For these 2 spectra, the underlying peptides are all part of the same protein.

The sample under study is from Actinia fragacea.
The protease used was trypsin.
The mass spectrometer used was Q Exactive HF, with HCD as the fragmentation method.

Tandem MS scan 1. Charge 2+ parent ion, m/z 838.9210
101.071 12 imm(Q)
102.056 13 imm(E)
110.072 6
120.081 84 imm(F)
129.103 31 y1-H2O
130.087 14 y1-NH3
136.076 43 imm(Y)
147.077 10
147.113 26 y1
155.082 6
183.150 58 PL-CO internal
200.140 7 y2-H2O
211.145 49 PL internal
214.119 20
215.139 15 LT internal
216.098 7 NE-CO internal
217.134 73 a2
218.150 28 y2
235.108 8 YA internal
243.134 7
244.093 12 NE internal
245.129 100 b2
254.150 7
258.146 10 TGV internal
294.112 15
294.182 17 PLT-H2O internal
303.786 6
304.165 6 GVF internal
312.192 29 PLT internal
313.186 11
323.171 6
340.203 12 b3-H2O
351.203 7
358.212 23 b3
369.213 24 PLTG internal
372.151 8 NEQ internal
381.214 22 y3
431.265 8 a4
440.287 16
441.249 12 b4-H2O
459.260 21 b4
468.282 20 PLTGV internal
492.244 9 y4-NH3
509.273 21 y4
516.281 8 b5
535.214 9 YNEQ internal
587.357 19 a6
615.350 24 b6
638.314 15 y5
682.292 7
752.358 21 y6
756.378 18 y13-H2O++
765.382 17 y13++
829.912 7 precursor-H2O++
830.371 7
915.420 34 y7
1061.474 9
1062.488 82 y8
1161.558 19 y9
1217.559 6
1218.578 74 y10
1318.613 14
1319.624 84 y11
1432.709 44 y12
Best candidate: FPLTGVFYNEQYAK
Certainty: 99%
Runners-up: -

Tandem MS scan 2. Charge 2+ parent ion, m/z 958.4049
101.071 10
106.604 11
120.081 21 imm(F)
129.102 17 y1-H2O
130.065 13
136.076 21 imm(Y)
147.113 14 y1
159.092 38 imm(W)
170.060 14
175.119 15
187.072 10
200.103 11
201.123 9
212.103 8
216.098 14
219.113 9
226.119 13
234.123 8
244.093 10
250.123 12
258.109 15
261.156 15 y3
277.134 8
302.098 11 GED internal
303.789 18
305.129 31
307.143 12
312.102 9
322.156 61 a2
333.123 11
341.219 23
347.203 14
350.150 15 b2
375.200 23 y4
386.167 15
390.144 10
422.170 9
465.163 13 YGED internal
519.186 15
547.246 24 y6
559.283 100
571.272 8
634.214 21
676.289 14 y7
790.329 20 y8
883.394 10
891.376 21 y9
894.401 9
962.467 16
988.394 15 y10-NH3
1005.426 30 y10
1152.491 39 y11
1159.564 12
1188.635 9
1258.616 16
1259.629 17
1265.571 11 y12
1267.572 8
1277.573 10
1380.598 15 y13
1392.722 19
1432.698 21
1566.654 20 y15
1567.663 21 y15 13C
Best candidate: WYGEDLFNTNEGDNGGK
Certainty: 90%
Runners-up: -

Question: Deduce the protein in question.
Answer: Uncharacterized protein LOC116294986 (LOC116294986, A0A6P8HTI4, Actinia tenebrosa).

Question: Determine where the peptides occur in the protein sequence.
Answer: FPLTGVFYNEQYAK (109-122), WYGEDLFNTNEGDNGGK (161-177).

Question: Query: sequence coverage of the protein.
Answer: The protein has 187 residues and they cover 31 of them (17%).